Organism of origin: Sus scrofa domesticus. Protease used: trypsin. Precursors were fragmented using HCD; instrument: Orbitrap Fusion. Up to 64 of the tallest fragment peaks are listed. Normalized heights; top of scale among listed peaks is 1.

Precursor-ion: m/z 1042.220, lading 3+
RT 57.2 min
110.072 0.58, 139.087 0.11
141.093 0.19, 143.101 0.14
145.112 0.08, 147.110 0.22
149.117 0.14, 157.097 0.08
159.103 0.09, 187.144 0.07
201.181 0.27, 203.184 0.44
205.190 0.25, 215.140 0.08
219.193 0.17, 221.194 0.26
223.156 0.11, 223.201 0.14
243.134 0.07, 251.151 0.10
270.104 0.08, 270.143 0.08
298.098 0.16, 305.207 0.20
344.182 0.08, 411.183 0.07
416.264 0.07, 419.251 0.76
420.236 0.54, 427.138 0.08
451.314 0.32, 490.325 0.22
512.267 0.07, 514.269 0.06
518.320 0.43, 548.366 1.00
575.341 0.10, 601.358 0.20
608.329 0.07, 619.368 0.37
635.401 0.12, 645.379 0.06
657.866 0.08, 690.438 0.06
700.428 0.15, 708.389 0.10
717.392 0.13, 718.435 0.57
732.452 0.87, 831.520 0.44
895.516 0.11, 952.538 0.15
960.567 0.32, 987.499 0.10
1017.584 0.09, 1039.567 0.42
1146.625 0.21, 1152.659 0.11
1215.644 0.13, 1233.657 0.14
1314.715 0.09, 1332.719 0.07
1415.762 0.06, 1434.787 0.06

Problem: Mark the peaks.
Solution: 451.314 (y(1) +K(itraq8)) | 548.366 (y(2) +P) | 635.401 (y(3) +S) | 732.452 (y(4) +P) | 895.516 (y(5) +Y) | 952.538 (y(6) +G) | 1039.567 (y(7) +S) | 1152.659 (y(8) +I) | 419.251 (b(1) +(itraq8)-N) | 518.320 (b(2) +V) | 619.368 (b(3) +T) | 718.435 (b(4) +V) | 831.520 (b(5) +I) | 960.567 (b(6) +E) | 1017.584 (b(7) +G) | 1146.625 (b(8) +E) | 1233.657 (b(9) +S) | 1332.719 (b(10) +V) | 601.358 (b(3)-H2O) | 700.428 (b(4)-H2O) | 1215.644 (b(9)-H2O) | 1314.715 (b(10)-H2O) | 1415.762 (b(11)-H2O) | 490.325 (a(2)) | 690.438 (a(4)) | 187.144 (TL-CO internal) | 215.140 (TL internal) | 223.156 (HI-CO internal) | 243.134 (IE internal) | 251.151 (HI internal) | 344.182 (TLE internal) | 427.138 (EC(cam)H internal) | 110.072 (imm(H))

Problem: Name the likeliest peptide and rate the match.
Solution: (itraq8)-NVTVIEGESVTLEC(cam)HISGYPSPK(itraq8) (confidence 99%)

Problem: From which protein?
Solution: Titin (A0A8D0P1X1), residues 906 to 928 (other genes whose proteins hold it: 31).

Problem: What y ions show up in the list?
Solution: y1, y2, y3, y4, y5, y6, y7 and y8.